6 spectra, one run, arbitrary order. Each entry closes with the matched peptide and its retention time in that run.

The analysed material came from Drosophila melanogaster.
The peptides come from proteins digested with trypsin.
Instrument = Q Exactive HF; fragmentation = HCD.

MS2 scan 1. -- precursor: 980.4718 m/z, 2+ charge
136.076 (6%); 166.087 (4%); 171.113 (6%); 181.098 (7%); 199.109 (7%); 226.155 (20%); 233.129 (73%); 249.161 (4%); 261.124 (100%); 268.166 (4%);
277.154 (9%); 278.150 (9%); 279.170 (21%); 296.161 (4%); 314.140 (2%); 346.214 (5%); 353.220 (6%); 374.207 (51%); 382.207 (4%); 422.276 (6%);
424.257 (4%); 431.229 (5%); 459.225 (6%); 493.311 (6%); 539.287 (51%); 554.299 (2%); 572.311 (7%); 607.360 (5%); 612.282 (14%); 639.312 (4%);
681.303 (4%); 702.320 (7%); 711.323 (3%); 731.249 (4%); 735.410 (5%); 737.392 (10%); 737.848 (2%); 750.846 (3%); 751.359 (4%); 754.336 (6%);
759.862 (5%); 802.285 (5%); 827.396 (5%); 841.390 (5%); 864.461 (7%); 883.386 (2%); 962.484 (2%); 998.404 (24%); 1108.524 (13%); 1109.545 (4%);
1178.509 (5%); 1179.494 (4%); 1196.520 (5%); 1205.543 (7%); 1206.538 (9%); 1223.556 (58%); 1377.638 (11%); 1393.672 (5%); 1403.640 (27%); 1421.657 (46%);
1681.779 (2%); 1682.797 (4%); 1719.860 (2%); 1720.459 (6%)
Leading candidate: PKPVANQEDEDPTPYLF
Posterior probability: 99%
Peak annotations:
- 136.076: immonium Y
- 166.087: y1
- 171.113: internal VA
- 181.098: internal PT-18
- 199.109: internal PT
- 226.155: b2
- 233.129: internal PY-28
- 249.161: internal YL-28
- 261.124: internal PY
- 268.166: internal PVA
- 277.154: internal YL
- 278.150: internal PTP-18
- 279.170: y2
- 296.161: internal PTP
- 374.207: internal PYL
- 382.207: internal PVAN
- 422.276: b4
- 459.225: internal PTPY
- 493.311: b5
- 539.287: y4
- 572.311: internal PTPYL
- 607.360: b6
- 612.282: b11^2
- 639.312: internal PVANQE
- 702.320: b13-18^2
- 711.323: b13^2
- 735.410: b7
- 737.392: y6
- 750.846: b14-18^2
- 759.862: b14^2
- 841.390: b15^2
- 864.461: b8
- 1108.524: b10
- 1205.543: b11-18
- 1206.538: b11-17
- 1223.556: b11
- 1403.640: b13-18
- 1421.657: b13
- 1681.779: b15
Eluted at 57.5 min

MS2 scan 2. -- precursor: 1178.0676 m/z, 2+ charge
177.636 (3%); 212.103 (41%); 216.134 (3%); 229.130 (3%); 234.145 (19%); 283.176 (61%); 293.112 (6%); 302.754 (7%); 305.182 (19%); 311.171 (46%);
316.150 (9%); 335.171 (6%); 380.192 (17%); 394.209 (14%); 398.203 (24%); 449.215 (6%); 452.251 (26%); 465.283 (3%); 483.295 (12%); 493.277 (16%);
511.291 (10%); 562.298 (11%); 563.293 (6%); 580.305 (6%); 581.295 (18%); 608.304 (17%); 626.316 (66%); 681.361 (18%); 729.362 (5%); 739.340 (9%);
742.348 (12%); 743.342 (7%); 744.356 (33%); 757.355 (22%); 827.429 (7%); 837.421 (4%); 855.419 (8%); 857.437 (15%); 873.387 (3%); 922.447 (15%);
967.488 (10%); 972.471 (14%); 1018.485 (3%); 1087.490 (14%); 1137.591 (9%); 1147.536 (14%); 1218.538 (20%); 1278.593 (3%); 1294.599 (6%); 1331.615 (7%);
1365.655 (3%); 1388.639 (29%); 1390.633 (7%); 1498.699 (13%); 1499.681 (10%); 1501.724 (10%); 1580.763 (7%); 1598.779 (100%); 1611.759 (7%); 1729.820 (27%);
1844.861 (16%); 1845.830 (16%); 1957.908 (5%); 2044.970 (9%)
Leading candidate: PGGVSLDMPLGLMDDIYEFASK
Posterior probability: 99%
Peak annotations:
- 212.103: b3
- 216.134: y2-18
- 234.145: y2
- 283.176: a4
- 293.112: internal YE
- 305.182: y3
- 311.171: b4
- 316.150: internal SLD
- 380.192: b5-18
- 398.203: b5
- 452.251: y4
- 483.295: a6
- 493.277: b6-18
- 511.291: b6
- 563.293: y5-18
- 581.295: y5
- 608.304: b7-18
- 626.316: b7
- 729.362: a8
- 739.340: b8-18
- 742.348: y13-18^2
- 744.356: y6
- 757.355: b8
- 857.437: y7
- 967.488: b10
- 972.471: y8
- 1087.490: y9
- 1137.591: b12
- 1218.538: y10
- 1331.615: y11
- 1365.655: b14-18
- 1388.639: y12
- 1498.699: b15
- 1501.724: y13
- 1580.763: y14-18
- 1598.779: y14
- 1611.759: b16
- 1729.820: y15
- 1844.861: y16
- 1957.908: y17
- 2044.970: y18
Eluted at 93.1 min

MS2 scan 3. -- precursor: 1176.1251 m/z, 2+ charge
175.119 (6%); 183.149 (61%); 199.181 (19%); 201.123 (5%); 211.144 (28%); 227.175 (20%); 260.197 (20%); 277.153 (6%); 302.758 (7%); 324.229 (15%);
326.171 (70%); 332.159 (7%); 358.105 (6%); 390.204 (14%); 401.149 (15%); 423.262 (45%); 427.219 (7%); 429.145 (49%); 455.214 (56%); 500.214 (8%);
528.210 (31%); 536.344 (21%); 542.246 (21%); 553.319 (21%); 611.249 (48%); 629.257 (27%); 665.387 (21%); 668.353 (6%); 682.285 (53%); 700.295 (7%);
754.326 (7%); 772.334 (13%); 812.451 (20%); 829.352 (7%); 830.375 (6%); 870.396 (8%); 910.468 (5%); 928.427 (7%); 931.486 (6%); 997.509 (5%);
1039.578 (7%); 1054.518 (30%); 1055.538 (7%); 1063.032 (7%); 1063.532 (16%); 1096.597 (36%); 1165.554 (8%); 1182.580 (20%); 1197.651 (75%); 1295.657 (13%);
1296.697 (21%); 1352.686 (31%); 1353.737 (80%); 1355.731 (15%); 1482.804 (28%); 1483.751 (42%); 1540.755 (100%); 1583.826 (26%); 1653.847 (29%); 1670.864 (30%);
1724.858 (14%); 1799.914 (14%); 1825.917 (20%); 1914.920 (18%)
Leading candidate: ILPIDESTEGVTGNLFEIYLK
Posterior probability: 99%
Peak annotations:
- 199.181: a2
- 227.175: b2
- 260.197: y2
- 324.229: b3
- 326.171: internal PID
- 390.204: internal LFE
- 423.262: y3
- 455.214: internal PIDE
- 536.344: y4
- 542.246: internal PIDES
- 665.387: y5
- 812.451: y6
- 1039.578: y8
- 1054.518: y19-17^2
- 1055.538: b10
- 1063.032: y19^2
- 1063.532: y19^2 13C
- 1096.597: y9
- 1197.651: y10
- 1296.697: y11
- 1353.737: y12
- 1482.804: y13
- 1583.826: y14
- 1653.847: y15-17
- 1670.864: y15
- 1799.914: y16
- 1914.920: y17
Eluted at 80.9 min

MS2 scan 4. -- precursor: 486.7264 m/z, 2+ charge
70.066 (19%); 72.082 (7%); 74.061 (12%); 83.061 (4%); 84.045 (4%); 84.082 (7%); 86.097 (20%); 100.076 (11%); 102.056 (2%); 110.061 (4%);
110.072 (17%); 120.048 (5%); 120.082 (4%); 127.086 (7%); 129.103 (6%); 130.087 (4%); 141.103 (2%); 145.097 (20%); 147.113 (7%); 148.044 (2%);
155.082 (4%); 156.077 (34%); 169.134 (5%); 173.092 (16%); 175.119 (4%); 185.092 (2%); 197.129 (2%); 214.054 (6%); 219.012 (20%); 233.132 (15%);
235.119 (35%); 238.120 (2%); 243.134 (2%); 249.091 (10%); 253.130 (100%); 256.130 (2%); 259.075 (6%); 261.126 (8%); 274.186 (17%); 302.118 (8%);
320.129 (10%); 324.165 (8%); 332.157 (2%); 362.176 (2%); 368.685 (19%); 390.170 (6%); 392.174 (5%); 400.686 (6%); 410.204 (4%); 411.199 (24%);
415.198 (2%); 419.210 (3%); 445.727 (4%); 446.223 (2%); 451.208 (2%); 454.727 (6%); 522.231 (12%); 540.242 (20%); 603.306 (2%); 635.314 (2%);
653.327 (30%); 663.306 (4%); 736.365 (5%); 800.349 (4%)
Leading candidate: ATM[Oxidation]LESAPH
Posterior probability: 99%
Peak annotations:
- 70.066: immonium P
- 74.061: immonium T
- 84.045: immonium E-18
- 86.097: immonium L/I
- 102.056: immonium E
- 110.072: immonium H
- 145.097: a2
- 155.082: b2-18
- 156.077: y1
- 173.092: b2
- 233.132: internal M[Oxidation]L-28
- 235.119: y2-18
- 243.134: internal LE
- 249.091: internal TM[Oxidation]
- 253.130: y2
- 256.130: b3-64
- 261.126: internal M[Oxidation]L
- 302.118: b3-18
- 320.129: b3
- 324.165: y3
- 362.176: internal TM[Oxidation]L
- 368.685: y7-64^2
- 390.170: internal M[Oxidation]LE
- 400.686: y7^2
- 411.199: y4
- 415.198: b4-18
- 419.210: y8-64^2
- 451.208: y8^2
- 454.727: precursor-64^2
- 522.231: y5-18
- 540.242: y5
- 635.314: y6-18
- 653.327: y6
- 736.365: y7-64
Eluted at 29.1 min

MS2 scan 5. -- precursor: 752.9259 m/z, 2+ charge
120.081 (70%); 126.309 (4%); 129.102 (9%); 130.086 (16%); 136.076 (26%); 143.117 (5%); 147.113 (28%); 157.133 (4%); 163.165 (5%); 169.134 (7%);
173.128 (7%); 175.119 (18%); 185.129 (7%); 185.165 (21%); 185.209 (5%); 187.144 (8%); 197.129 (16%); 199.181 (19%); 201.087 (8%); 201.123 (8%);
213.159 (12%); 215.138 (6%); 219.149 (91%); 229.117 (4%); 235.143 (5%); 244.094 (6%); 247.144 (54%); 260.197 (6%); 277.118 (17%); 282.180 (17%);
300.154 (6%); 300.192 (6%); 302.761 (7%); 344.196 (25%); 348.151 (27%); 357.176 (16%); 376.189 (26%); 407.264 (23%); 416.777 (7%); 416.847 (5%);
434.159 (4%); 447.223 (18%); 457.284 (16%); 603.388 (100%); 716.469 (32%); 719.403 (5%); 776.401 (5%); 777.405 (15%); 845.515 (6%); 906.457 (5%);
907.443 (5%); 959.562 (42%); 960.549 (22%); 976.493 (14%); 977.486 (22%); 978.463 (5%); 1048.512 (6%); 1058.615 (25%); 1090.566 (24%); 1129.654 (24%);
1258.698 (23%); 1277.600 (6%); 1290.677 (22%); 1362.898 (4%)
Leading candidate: VFQ[Deamidated]AVNELPVFLK
Posterior probability: 99%
Peak annotations:
- 120.081: immonium F
- 129.102: y1-18
- 130.086: y1-17
- 147.113: y1
- 169.134: internal PV-28
- 197.129: internal PV
- 201.087: internal Q[Deamidated]A
- 219.149: a2
- 244.094: internal NE
- 247.144: b2
- 260.197: y2
- 277.118: internal FQ[Deamidated]
- 300.154: internal Q[Deamidated]AV
- 344.196: internal PVF
- 357.176: internal NEL
- 376.189: b3
- 407.264: y3
- 447.223: b4
- 457.284: internal LPVF
- 603.388: y5
- 716.469: y6
- 845.515: y7
- 959.562: y8
- 1058.615: y9
- 1129.654: y10
- 1258.698: y11
Eluted at 71.9 min

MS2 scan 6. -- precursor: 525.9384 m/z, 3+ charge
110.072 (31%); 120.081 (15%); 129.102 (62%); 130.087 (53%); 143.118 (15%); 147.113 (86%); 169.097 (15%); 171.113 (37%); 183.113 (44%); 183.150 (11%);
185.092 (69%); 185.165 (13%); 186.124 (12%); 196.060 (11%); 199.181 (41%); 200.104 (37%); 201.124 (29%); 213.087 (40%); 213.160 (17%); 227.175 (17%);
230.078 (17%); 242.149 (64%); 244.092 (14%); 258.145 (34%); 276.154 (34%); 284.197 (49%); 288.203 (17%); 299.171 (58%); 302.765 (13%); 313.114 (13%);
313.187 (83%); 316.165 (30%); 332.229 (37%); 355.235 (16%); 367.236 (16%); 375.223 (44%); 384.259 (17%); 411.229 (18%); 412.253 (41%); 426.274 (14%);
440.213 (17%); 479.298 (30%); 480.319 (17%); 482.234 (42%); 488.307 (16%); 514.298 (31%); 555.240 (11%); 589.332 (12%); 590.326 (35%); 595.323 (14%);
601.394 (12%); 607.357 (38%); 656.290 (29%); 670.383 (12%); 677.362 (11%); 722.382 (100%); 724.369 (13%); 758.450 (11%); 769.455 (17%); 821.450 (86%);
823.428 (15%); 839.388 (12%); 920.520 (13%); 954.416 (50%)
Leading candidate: DPLNDTVVDQFK[Carbamidomethyl]K
Posterior probability: 90%
Peak annotations:
- 120.081: immonium F
- 129.102: y1-18
- 130.087: y1-17
- 147.113: y1
- 185.092: a2
- 213.087: b2
- 332.229: y2
- 411.229: y6^2
- 440.213: b4
- 479.298: y3
- 555.240: b5
- 590.326: y4-17
- 607.357: y4
- 656.290: b6
- 722.382: y5
- 821.450: y6
- 920.520: y7
Eluted at 50.5 min